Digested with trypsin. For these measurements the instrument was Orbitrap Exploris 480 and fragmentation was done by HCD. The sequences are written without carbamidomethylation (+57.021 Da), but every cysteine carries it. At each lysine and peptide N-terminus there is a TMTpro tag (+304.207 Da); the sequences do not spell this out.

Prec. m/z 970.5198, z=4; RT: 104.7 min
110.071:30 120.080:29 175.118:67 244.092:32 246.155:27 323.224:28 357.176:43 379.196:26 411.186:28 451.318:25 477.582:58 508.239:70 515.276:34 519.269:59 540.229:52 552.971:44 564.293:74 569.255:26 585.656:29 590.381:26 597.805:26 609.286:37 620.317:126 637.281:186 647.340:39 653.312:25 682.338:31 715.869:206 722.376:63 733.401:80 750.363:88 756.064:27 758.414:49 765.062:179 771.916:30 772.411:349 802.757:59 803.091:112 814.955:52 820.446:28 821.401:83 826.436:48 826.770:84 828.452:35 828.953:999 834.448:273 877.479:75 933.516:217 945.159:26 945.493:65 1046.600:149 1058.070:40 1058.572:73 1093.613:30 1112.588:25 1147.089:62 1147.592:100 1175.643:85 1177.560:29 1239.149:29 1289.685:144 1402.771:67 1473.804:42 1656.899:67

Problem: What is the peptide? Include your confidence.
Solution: SGN[+0.9840]TFRPEVHLLPPPSEELALNELVTLTCLAR
Match confidence: very likely

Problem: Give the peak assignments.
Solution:
imm(H): 110.07
imm(F): 120.08
y1: 175.12
internal NE: 244.09
y2: 246.16
internal LNE: 357.18
internal PPPS: 379.20
internal PPSE: 411.19
b10^3: 477.58
internal PPPSE: 508.24
b11^3: 515.28
y4: 519.27
internal PPSEE: 540.23
b12^3: 552.97
b3: 564.29
b8^2: 597.81
y5: 620.32
internal PPPSEE: 637.28
b9^2: 647.34
internal PPSEEL: 653.31
b10^2: 715.87
y6: 733.40
b18^3: 765.06
b11^2: 772.41
b19^3: 802.76
b19^3 M+1: 803.09
b12-NH3^2: 820.45
b20^3: 826.44
b20^3 M+1: 826.77
b12^2: 828.95
y7: 834.45
b13^2: 877.48
y8: 933.52
b23^3: 945.16
b23^3 M+1: 945.49
y9: 1046.60
b18^2: 1147.09
b18^2 M+1: 1147.59
y10: 1175.64
b20^2: 1239.15
y11: 1289.69
y12: 1402.77
y13: 1473.80
b12: 1656.90

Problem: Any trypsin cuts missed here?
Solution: Missed cleavages: none.

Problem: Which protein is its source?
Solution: Immunoglobulin alpha-2 heavy chain (P0DOX2), residues 324 to 355 (other genes whose proteins hold it: 2).

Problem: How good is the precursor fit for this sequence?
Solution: Theoretical m/z = 970.5216, thus error = -1.8 ppm.